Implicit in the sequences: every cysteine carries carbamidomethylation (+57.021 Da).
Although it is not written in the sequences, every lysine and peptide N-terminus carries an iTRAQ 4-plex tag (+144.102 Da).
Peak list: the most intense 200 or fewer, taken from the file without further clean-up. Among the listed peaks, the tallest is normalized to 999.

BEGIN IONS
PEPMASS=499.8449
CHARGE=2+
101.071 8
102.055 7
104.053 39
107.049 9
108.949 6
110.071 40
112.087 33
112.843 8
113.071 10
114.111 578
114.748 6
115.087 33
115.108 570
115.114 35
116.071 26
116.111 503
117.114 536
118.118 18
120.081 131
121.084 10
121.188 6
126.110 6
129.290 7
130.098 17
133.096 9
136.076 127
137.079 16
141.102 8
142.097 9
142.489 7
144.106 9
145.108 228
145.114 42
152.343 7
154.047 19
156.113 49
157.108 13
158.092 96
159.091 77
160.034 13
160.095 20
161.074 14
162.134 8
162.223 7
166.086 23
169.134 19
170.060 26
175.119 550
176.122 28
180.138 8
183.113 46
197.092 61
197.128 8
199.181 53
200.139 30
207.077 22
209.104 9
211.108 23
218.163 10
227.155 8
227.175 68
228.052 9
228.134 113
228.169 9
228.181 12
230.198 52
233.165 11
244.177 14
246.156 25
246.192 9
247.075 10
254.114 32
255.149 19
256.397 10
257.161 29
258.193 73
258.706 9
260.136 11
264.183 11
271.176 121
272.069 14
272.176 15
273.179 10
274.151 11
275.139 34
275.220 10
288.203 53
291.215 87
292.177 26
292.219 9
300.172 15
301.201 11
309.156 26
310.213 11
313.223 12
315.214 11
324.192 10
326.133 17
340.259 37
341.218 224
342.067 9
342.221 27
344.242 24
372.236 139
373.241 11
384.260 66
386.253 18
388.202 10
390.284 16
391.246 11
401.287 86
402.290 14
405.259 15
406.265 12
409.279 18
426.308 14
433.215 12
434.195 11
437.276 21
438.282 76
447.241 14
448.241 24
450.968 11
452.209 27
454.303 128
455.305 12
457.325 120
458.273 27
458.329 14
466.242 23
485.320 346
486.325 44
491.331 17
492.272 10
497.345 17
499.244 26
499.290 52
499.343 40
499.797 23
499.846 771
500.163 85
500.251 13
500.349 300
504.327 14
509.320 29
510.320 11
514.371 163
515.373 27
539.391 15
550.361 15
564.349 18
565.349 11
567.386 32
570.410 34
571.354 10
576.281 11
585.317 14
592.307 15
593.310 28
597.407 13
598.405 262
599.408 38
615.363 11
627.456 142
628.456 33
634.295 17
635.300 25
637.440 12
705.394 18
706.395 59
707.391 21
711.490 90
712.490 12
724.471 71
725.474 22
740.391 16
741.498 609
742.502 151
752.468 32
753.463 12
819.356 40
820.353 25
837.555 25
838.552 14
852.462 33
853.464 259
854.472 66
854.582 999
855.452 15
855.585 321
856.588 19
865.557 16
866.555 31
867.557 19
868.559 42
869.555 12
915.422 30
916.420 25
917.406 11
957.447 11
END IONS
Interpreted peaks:
y1 +R: 175.119
y2 +L: 288.203
y3 +L: 401.287
y4 +L: 514.371
y5 +L: 627.456
y6 +N: 741.498
b1 +L: 258.193
b2 +N: 372.236
b3 +L: 485.320
b4 +L: 598.405
b5 +L: 711.490
y1-H2O: 157.108
y1-NH3: 158.092
y2-NH3: 271.176
y3-NH3: 384.260
y4-NH3: 497.345
y6-NH3: 724.471
a1: 230.198
a2: 344.242
a3: 457.325
a4: 570.410
precursor-NH3++: 491.331
precursor++: 499.846
int LL-CO: 199.181
int NL-CO: 200.139
int LL: 227.175
int NL: 228.134
int LLL: 340.259
int NLL: 341.218
int NLLL: 454.303
immonium R-NH3: 112.087
tag ion: 145.108
reporter: 114.111
reporter: 115.108
reporter: 115.114
reporter: 116.111
reporter: 117.114
reporter iso1: 118.118
y1 iso1: 176.122
int NLL iso1: 342.221
b2 iso1: 373.241
y3 iso1: 402.290
int NLLL iso1: 455.305
a3 iso1: 458.329
b3 iso1: 486.325
precursor++ iso1: 500.349
y4 iso1: 515.373
b4 iso1: 599.408
y5 iso1: 628.456
b5 iso1: 712.490
y6-NH3 iso1: 725.474
y6 iso1: 742.502
Proposed sequence: LNLLLLR
Certainty: high, 95%
Modified residues: only the fixed ones
Elemental formula: C44[13C]3H87N12[15N]O10
Calculated monoisotopic mass: 997.6770 Da
Mass error: -1.7 ppm
Bond coverage: 6 of 6
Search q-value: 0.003
Measured neutral mass: 997.675 Da
Residues the ladder does not order: none

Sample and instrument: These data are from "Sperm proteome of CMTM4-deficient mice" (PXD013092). Sample organism: Mus musculus. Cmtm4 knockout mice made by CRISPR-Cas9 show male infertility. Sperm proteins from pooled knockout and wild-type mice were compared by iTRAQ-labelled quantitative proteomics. Experimental condition: material: sperm; itraq mix: Cmtm4 knockout and wild type. The peptides come from proteins digested with trypsin. Note that the instrument was Q Exactive.